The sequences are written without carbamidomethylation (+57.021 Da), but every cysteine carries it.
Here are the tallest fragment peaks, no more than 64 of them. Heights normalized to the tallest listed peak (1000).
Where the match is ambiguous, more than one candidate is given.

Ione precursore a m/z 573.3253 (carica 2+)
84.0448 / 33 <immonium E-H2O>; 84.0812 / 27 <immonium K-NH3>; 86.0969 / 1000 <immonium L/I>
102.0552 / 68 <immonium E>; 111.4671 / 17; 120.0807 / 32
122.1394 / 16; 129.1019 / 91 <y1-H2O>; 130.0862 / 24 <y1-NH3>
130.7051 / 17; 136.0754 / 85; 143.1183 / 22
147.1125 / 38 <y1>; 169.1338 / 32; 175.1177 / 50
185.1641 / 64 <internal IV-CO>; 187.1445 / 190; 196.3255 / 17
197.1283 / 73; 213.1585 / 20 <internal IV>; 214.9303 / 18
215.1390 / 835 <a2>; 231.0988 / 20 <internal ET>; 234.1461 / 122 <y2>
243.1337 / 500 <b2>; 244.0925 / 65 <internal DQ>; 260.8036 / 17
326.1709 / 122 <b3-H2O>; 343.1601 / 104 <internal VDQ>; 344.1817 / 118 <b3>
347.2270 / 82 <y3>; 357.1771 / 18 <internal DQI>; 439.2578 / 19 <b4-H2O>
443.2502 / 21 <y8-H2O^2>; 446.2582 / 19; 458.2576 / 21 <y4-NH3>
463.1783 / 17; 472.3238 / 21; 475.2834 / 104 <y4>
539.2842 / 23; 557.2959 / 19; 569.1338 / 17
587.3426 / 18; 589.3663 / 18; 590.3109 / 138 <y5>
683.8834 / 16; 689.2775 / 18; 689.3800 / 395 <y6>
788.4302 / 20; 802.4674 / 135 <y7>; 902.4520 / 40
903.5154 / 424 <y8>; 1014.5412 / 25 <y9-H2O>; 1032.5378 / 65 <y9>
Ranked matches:
1. IETIVDQISK, confident, 99%
Elemental formula: C50H88N12O18
Precursor mass error: +1.8 ppm
Precursor neutral mass: 1144.636 Da
Order not fixed by the main ion series: none

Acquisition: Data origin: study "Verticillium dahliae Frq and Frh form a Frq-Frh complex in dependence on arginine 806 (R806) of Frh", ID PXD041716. Sample species: Verticillium dahliae JR2. Conditions of this sample: strain: JR2; material: mycelium; medium: simulated xylem medium; time: 2 days; extract: GFP pull-down eluate. The digest was prepared with trypsin. Acquired on Q Exactive HF. The peak lists were processed by MaxQuant, which moves fragments of known charge to their 1+ m/z.